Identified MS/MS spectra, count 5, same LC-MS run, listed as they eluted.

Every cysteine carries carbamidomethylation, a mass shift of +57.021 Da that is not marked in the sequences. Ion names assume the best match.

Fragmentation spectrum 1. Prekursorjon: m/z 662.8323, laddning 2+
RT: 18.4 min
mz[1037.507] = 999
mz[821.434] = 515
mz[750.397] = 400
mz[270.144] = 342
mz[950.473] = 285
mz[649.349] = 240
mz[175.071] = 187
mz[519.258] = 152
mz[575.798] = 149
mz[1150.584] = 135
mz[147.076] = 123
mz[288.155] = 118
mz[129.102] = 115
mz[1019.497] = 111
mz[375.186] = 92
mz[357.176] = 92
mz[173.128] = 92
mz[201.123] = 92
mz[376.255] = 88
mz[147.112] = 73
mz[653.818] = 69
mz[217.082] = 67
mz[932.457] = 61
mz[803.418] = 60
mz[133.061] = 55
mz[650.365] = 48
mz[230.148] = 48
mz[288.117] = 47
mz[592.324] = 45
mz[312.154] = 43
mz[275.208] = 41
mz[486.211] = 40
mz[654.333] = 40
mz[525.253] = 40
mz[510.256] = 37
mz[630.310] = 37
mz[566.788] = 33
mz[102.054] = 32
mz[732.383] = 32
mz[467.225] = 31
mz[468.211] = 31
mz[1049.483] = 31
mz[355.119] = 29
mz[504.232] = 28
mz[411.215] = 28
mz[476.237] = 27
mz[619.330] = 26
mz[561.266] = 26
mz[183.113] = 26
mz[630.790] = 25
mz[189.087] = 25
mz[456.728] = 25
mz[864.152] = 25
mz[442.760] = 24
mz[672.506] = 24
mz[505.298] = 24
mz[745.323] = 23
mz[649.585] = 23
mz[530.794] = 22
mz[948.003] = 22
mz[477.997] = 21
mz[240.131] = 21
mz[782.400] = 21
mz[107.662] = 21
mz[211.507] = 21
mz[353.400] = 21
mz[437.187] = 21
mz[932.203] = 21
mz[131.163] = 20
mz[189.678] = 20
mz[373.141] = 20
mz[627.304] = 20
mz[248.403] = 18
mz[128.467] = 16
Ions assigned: Imm-E (102.05), y1-H2O (129.10), a2 (147.08), y1 (147.11), internal SI-CO (173.13), b2 (175.07), internal SI-H2O (183.11), internal SE-CO (189.09), internal SI (201.12), internal SE (217.08), internal TK (230.15), b3-H2O (270.14), y2 (275.21), internal SEA (288.12), b3 (288.16), b4-H2O (357.18), b4 (375.19), y3 (376.26), y8 2+ (411.22), y9-NH3 2+ (467.23), a5 (476.24), b5-H2O (486.21), b5 (504.23), y4 (505.30), y10-H2O 2+ (510.26), y10 2+ (519.26), y11-H2O 2+ (566.79), y11 2+ (575.80), y5 (592.32), y6 (649.35), precursor-H2O 2+ (653.82), y7-H2O (732.38), y7 (750.40), y8-H2O (803.42), y8 (821.43), y9-H2O (932.46), y9 (950.47), y10-H2O (1019.50), y10 (1037.51), y11 (1150.58)
Interpretation: SSISEATGSETKK, probability 99%
PTMs: none
Monoisotopic mass: 1323.6518 Da
Cleavages seen: 11 of 12
Precursor neutral mass: 1323.650 Da

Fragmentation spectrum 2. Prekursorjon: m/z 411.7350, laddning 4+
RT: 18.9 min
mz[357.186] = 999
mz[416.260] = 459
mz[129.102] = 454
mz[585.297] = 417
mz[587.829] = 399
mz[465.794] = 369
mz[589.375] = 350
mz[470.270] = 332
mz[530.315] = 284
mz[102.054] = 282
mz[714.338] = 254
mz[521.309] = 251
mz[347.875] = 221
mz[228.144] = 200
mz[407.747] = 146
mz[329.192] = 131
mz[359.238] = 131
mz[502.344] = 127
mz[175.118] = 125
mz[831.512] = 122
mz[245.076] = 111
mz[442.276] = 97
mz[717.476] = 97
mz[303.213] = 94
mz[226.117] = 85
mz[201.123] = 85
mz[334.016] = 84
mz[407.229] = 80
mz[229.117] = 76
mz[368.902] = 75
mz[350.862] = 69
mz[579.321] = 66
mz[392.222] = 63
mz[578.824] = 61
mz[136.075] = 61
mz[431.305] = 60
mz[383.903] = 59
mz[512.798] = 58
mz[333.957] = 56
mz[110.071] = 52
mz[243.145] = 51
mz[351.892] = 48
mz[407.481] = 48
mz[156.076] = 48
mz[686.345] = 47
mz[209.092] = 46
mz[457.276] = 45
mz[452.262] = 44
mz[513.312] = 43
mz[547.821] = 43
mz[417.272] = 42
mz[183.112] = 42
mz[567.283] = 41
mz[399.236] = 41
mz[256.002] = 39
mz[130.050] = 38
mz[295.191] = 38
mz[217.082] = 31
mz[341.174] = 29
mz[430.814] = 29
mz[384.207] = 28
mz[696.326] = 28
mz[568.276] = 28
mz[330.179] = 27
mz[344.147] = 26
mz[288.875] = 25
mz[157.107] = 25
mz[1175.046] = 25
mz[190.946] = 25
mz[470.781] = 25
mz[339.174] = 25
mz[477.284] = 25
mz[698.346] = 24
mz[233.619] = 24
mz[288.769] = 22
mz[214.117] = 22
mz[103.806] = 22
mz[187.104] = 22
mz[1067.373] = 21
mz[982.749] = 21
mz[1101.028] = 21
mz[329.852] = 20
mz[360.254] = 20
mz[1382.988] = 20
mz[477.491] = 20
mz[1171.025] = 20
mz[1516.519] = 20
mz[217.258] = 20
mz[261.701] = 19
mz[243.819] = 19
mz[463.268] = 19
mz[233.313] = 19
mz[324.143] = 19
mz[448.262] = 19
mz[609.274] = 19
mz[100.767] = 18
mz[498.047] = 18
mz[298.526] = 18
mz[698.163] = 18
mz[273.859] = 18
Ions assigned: Imm-E (102.05), y1-H2O (157.11), y1 (175.12), internal LD-CO (201.12), internal VN (214.12), internal DE-CO (217.08), b2 (228.14), internal LD (229.12), internal NK (243.15), internal DE (245.08), y5 2+ (295.19), y2 (303.21), a3 (329.19), b3-H2O (339.17), internal DEV (344.15), b3 (357.19), y6 2+ (359.24), y10 3+ (392.22), precursor-H2O 4+ (407.23), precursor-NH3 4+ (407.48), y7-NH3 2+ (407.75), y7 2+ (416.26), y3 (431.31), a4 (442.28), b4-H2O (452.26), y8-NH3 2+ (457.28), y8 2+ (465.79), b4 (470.27), y4 (502.34), y9-H2O 2+ (521.31), y9 2+ (530.32), b5-H2O (567.28), b5-NH3 (568.28), y10-H2O 2+ (578.82), y10-H2O 2+ M+1 (579.32), b5 (585.30), y10 2+ (587.83), y5 (589.38), a6 (686.35), b6-H2O (696.33), b6 (714.34), y6 (717.48), y7 (831.51)
Interpretation: RAELDEVNKSAKKR, probability 99%
PTMs: none
Monoisotopic mass: 1642.9115 Da
Cleavages seen: 12 of 13
Precursor neutral mass: 1642.911 Da

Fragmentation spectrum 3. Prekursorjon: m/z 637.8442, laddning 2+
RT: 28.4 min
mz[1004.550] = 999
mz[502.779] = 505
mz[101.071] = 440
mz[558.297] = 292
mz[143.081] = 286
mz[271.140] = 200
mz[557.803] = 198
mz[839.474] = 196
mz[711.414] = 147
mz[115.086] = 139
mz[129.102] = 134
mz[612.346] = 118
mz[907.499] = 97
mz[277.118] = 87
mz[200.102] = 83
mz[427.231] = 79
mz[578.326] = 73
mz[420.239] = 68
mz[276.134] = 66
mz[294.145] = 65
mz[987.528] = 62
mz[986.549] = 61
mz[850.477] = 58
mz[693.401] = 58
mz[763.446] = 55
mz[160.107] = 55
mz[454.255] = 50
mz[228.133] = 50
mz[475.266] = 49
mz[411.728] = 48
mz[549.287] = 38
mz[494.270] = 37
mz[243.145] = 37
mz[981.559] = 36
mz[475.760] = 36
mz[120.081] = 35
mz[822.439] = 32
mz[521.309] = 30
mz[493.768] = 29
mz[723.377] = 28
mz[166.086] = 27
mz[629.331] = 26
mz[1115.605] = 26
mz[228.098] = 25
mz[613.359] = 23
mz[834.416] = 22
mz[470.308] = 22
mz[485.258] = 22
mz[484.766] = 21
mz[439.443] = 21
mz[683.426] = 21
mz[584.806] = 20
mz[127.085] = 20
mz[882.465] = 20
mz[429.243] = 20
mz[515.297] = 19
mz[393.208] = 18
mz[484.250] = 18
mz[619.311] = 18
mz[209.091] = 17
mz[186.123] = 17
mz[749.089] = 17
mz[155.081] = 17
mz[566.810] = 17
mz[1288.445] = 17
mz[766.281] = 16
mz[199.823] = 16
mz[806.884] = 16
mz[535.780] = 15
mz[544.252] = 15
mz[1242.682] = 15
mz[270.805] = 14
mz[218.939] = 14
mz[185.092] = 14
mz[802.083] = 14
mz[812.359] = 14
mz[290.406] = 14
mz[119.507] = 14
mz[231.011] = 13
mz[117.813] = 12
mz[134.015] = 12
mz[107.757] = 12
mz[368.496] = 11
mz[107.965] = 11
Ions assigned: Imm-Q (101.07), a2 (115.09), Imm-F (120.08), internal PG-CO (127.09), b2 (143.08), internal PG (155.08), y1 (166.09), internal GK (186.12), internal AQ (200.10), internal VQ (228.13), a3 (243.15), b3 (271.14), y2-H2O (276.13), y2-NH3 (277.12), y2 (294.15), y3 (393.21), internal PGSGK (427.23), y9 2+ (454.26), internal PGSGKG (484.25), y10-H2O 2+ (493.77), y10-NH3 2+ (494.27), y10 2+ (502.78), y4 (521.31), y11-H2O 2+ (557.80), y11-NH3 2+ (558.30), y11 2+ (566.81), y5 (578.33), precursor-NH3 2+ (629.33), y7 (763.45), y8 (850.48), y9 (907.50), y10-H2O (986.55), y10-NH3 (987.53), y10 (1004.55)
Interpretation: AAQPGSGKGKVQF, probability 99%
PTMs: none
Monoisotopic mass: 1273.6779 Da
Cleavages seen: 10 of 12
Precursor neutral mass: 1273.674 Da

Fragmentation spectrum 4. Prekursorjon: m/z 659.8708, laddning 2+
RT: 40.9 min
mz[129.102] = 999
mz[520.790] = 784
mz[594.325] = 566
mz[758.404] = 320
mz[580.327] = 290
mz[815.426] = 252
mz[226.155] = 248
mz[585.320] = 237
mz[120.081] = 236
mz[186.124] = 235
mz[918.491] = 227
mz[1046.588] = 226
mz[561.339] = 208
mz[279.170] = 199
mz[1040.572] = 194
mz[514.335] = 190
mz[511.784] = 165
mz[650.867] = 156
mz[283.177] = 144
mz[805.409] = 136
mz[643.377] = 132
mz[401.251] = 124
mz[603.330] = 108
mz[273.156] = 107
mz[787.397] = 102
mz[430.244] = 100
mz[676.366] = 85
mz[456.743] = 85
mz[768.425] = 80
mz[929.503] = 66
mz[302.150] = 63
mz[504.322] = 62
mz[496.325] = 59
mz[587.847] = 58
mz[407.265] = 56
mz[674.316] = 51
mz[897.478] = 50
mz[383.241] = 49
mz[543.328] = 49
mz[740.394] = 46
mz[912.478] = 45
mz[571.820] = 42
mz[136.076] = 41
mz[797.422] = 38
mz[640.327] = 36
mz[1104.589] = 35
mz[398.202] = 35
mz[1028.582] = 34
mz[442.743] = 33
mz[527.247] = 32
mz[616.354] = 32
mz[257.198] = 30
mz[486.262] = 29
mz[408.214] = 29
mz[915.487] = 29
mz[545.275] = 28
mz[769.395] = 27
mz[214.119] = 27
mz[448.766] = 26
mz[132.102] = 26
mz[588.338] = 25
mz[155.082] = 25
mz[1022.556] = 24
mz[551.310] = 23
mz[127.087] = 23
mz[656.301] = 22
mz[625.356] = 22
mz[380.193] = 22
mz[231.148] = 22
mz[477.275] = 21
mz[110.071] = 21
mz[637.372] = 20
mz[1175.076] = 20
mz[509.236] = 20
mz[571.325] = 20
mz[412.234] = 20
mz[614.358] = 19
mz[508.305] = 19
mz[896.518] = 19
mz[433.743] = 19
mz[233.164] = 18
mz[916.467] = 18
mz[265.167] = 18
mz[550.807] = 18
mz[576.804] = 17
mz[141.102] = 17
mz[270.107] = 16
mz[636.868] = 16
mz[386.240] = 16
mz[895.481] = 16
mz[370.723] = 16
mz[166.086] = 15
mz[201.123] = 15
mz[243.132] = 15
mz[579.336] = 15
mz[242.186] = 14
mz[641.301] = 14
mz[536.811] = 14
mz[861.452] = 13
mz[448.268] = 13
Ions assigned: Imm-F (120.08), internal GP-CO (127.09), y1 (132.10), internal GP (155.08), internal GK (186.12), internal PK (226.16), internal KL (242.19), internal LE (243.13), internal KK (257.20), internal DGP (270.11), b3 (273.16), y2 (279.17), internal GPK (283.18), b4-H2O (383.24), internal DGPK (398.20), b4 (401.25), y3 (407.27), b8 2+ (408.21), internal GPKF (430.24), b9 2+ (456.74), b5-H2O (496.33), y4 (504.32), b10-H2O 2+ (511.78), b5 (514.34), b10 2+ (520.79), y5 (561.34), y10-NH3 2+ (579.34), b11-H2O 2+ (585.32), y10 2+ (587.85), b11 2+ (594.33), y11 2+ (616.35), b6 (643.38), precursor-H2O 2+ (650.87), y6 (676.37), b7-H2O (740.39), b7 (758.40), y7-H2O (787.40), b8-H2O (797.42), y7 (805.41), b8 (815.43), b9 (912.48), y8 (918.49), b10-H2O (1022.56), y9-H2O (1028.58), b10 (1040.57), y9 (1046.59)
Interpretation: SGKKLEDGPKFL, probability 99%
PTMs: none
Monoisotopic mass: 1317.7293 Da
Cleavages seen: 11 of 11
Precursor neutral mass: 1317.727 Da

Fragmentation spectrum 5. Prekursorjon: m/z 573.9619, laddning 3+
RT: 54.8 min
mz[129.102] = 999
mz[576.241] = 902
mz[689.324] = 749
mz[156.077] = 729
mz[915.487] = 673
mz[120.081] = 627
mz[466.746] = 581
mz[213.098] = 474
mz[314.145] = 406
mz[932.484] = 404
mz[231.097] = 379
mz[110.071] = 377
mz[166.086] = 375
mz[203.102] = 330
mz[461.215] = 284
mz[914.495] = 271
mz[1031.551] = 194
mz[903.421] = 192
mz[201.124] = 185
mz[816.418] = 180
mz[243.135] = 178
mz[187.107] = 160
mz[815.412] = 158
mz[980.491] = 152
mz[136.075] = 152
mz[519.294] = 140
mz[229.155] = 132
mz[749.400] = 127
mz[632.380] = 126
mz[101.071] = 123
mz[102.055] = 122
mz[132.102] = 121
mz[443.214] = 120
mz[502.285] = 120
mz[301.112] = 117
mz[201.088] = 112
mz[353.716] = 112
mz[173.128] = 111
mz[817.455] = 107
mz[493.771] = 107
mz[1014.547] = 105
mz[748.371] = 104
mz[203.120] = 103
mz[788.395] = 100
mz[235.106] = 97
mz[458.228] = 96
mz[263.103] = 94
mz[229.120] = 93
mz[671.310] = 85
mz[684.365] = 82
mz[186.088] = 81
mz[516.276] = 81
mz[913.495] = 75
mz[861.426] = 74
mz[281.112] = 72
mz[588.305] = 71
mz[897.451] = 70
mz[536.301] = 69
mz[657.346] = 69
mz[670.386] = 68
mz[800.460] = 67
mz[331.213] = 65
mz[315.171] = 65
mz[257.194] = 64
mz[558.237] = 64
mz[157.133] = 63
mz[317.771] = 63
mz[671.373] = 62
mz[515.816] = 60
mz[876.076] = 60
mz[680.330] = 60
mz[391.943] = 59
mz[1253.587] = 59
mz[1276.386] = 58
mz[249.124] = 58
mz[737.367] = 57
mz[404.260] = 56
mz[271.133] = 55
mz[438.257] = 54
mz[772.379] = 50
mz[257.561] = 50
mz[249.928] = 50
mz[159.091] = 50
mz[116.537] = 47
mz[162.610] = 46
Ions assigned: Imm-Q (101.07), Imm-H (110.07), Imm-F (120.08), b2 2+ (129.10), y1 (156.08), internal GQ (186.09), internal DL-CO (201.12), y2 (213.10), internal DL (229.12), internal FD-CO (235.11), internal FT (249.12), b2 (257.19), internal FD (263.10), internal GQD (301.11), y3 (314.15), internal DVID (443.21), b8-NH3 2+ (458.23), y4 (461.22), b8 2+ (466.75), b9 2+ (516.28), b4 (519.29), y5-H2O (558.24), y5 (576.24), b5 (632.38), y6-H2O (671.31), y6 (689.32), y7 (788.40), b7 (817.46), y8 (903.42), b8 (932.48), b9 (1031.55)
Interpretation: KKFDLGQDVIDFTGH, probability 99%
PTMs: none
Monoisotopic mass: 1718.8628 Da
Cleavages seen: 11 of 14
Precursor neutral mass: 1718.864 Da

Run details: This sample is of Homo sapiens origin. For these spectra the fragmentation method was HCD.